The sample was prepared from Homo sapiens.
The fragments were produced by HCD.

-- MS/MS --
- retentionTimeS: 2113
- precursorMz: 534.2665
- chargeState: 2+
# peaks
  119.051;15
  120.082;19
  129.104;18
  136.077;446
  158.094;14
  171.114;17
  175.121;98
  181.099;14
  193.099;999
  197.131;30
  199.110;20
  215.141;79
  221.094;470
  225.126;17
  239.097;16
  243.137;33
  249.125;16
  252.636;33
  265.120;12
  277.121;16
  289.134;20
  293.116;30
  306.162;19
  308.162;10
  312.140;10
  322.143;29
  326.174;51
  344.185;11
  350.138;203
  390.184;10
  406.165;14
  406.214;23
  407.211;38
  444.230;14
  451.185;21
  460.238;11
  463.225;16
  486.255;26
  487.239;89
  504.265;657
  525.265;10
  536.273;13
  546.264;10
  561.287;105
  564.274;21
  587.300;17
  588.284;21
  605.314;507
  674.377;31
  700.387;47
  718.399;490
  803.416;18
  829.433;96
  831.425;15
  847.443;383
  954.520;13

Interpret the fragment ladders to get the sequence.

Precursor m/z 534.2665, charge 2+, neutral mass 1066.518 Da.

The y ions, taken from the C-terminus, build up from water plus a proton (19.018):
y1 175.121: +156.103 = R
y2 306.162: +131.041 = M
y3 407.211: +101.049 = T
y4 504.265: +97.054 = P
y5 605.314: +101.049 = T
y6 718.399: +113.085 = L/I
y7 847.443: +129.044 = E
From the last y ion up to MH+: 220.08 = a mass that would fit G + Y

We read the b series from the N-terminus, starting from a proton (1.007):
b2 221.094: +220.087 = a mass that would fit G + Y
b3 350.138: +129.044 = E
b4 463.225: +113.087 = L/I
b5 564.274: +101.049 = T

These singly charged ions give only part of the sequence: <220.087>ELTPTMR. Mass does not tell L from I, so L stands for either.

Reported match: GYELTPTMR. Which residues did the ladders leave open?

GY weighs 220.085, for the gap of 220.087.
Whole peptide: calculated 1066.512 Da, measured 1066.518.

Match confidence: confident, 99%
Interpreted peaks:
a2 193.099
y4 504.265
y5 605.314
y6 718.399
b2 221.094
imm Y 136.077
y7 847.443
b3 350.138
y1 175.121
y7-H2O 829.433
y4-NH3 487.239
internal-LT 215.141
internal-ELT-H2O 326.174
y6-H2O 700.387
y3 407.211
y4^2 252.636
internal-EL 243.137
internal-LT-H2O 197.131
internal-YE 293.116
a3 322.143
y4-H2O 486.255
y5-NH3 588.284
b5 564.274
internal-TP 199.110
y2-NH3 289.134
y2 306.162
internal-TP-CO 171.114
internal-EL-H2O 225.126
y5-H2O 587.300
b4 463.225
internal-TP-H2O 181.099
y1-NH3 158.094
a5 536.273
internal-YE-CO 265.120
internal-ELT 344.185
y3-NH3 390.184
b5-H2O 546.264
p-H2O^2 525.265